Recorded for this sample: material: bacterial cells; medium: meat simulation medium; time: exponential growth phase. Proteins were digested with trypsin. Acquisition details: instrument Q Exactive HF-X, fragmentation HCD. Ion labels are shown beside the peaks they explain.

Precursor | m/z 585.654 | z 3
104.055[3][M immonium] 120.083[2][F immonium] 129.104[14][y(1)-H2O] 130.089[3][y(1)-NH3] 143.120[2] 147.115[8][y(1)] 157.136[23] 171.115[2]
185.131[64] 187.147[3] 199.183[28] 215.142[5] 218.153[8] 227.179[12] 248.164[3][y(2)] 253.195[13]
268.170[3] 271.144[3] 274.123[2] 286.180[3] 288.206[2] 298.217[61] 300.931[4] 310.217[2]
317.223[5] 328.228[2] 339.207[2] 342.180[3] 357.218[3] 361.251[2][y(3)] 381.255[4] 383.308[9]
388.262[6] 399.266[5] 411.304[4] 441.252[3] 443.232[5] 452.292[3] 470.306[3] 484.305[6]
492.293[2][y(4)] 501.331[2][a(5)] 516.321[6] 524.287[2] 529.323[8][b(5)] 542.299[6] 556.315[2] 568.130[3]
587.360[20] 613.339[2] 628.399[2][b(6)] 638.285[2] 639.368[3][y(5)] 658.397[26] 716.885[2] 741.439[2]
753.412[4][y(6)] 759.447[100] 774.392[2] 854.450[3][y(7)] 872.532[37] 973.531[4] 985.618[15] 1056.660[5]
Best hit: KVMGIVN(deam)GTTNFMLTK
Confidence: probable, 85%
Other possibilities: anything else - unlikely, 15%
Calculated monoisotopic mass: 1753.9107 Da
Cleavages seen: 9 of 15
From protein: Homoserine dehydrogenase (hom, A0A1D2KIY0)
Protein positions: 153-168
Species: Brochothrix thermosphacta
Observed mass: 1753.940 Da